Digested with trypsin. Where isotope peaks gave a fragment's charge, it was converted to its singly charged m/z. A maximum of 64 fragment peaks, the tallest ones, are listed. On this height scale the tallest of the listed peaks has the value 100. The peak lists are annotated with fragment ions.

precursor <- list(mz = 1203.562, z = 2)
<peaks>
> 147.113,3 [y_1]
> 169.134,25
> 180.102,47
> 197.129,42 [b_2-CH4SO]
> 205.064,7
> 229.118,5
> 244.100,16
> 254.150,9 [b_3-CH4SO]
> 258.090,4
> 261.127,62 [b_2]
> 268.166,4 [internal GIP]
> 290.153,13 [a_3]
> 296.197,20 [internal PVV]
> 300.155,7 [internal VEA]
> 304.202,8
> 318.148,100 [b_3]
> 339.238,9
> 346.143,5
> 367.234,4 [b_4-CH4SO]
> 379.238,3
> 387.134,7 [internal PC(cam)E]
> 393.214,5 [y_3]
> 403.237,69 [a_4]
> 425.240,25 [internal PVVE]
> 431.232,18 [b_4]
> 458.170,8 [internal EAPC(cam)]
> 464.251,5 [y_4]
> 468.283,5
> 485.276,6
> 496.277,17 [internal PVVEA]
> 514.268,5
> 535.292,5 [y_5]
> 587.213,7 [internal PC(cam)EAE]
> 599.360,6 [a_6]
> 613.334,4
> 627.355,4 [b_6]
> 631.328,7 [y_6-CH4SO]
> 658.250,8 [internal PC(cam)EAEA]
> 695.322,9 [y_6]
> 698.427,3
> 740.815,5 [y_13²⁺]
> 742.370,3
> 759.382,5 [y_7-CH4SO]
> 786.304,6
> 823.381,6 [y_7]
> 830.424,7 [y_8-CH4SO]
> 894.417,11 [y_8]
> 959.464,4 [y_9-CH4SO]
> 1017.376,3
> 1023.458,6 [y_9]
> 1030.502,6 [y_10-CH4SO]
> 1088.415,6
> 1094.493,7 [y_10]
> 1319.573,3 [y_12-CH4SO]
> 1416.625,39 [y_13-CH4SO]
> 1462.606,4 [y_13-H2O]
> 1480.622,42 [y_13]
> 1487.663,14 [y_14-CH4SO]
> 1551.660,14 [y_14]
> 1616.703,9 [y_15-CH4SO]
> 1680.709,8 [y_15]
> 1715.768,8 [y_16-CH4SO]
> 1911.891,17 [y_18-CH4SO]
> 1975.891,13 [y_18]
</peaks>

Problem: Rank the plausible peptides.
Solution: LM(ox)GIPVVEAPC(cam)EAEAQC(cam)AAM(ox)VK (0.99)

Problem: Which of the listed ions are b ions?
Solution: b2, b3, b4 and b6.